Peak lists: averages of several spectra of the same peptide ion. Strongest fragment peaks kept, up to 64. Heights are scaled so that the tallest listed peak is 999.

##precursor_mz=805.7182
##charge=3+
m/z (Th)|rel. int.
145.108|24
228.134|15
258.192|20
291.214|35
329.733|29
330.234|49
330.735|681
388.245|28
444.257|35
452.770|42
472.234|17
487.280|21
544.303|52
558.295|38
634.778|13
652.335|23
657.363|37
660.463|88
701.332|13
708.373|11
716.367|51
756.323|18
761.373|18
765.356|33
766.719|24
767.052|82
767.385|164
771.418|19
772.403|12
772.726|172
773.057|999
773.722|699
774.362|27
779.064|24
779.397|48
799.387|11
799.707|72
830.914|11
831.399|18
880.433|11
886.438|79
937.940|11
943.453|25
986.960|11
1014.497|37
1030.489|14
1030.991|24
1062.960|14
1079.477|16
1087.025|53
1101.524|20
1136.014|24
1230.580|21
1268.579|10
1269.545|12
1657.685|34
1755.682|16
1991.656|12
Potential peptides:
1. [iTRAQ4plex]-LGENVNDGASENS[Phospho]EDPK[iTRAQ4plex]K[iTRAQ4plex] (99%)
Modifications: an iTRAQ 4-plex tag on the N-terminus, phosphorylation on S13, an iTRAQ 4-plex tag on K17 and an iTRAQ 4-plex tag on K18 | Calculated monoisotopic mass: 2414.1328 Da | Stretches of unproven order: G2-E3, N12-S13, P16-K17
Assignments: 773.057 -> precursor-H3PO4³⁺; 330.735 -> y3²⁺; 660.463 -> y3; 886.438 -> b7; 799.707 -> precursor-H2O³⁺; 544.303 -> y7-H3PO4²⁺; 716.367 -> y11-H3PO4²⁺; 452.770 -> y5²⁺; 558.295 -> b4; 657.363 -> b5; 1014.497 -> b9; 444.257 -> b3; 291.214 -> y1; 1657.685 -> b15-H3PO4; 765.356 -> y11²⁺; 388.245 -> y4²⁺; 943.453 -> b8; 145.108 -> tag ion; 1030.991 -> y17-H3PO4²⁺+i; 652.335 -> y9-H3PO4²⁺; 487.280 -> y6-H3PO4²⁺; 1230.580 -> b11; 258.192 -> b1; 1101.524 -> b10; 771.418 -> b6; 1755.682 -> b15; 1079.477 -> y17²⁺; 1062.960 -> b17²⁺; 1030.489 -> y17-H3PO4²⁺; 701.332 -> y9²⁺; 830.914 -> y13-H3PO4²⁺; 880.433 -> y14-H3PO4²⁺

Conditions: Taxonomy: Plasmodium falciparum. The peptide ions were fragmented by HCD.